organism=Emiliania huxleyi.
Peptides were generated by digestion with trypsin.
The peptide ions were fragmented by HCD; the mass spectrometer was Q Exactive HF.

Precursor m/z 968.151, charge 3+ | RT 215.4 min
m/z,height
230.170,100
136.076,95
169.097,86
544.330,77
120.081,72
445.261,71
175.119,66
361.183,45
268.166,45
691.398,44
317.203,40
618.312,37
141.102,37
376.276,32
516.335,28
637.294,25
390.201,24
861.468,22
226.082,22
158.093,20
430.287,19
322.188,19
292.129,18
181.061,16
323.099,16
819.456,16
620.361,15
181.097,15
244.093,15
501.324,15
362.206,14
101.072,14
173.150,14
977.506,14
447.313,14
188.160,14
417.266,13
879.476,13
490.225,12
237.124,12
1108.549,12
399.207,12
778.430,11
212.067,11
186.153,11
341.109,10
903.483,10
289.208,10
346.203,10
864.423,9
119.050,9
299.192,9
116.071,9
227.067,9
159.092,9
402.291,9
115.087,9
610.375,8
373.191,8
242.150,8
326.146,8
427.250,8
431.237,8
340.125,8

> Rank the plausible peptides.
* [TMT6plex]-SQVFSTYQDNQPAVMIQVFEGER 99%

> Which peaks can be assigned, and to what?
- 101.07: Imm-Q
- 120.08: Imm-F
- 136.08: Imm-Y
- 141.10: internal-PA-CO
- 158.09: y1-NH3
- 169.10: internal-PA
- 175.12: y1
- 181.10: y3^2+
- 230.17: cleaved tag
- 242.15: internal-IQ
- 244.09: internal-QD
- 268.17: internal-PAV
- 289.21: a1
- 292.13: internal-YQ
- 317.20: b1
- 361.18: y3
- 373.19: internal-MIQ
- 399.21: internal-PAVM
- 417.27: a2
- 427.25: b2-H2O
- 445.26: b2
- 490.23: y4
- 516.34: a3
- 544.33: b3
- 637.29: y5
- 691.40: b4
- 778.43: b5
- 861.47: b6-H2O
- 864.42: y7
- 879.48: b6
- 977.51: y8
- 1108.55: y9

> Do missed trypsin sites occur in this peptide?
No missed sites.

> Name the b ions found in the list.
b1, b2, b3, b4, b5 and b6.

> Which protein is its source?
Heat shock protein 70 (EMIHUDRAFT_442092, R1F8P6), residues 444 to 466.

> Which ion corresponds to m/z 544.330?
Ion b3 is the peak at m/z 544.330: the first 3 residues (SQV), charge 1+.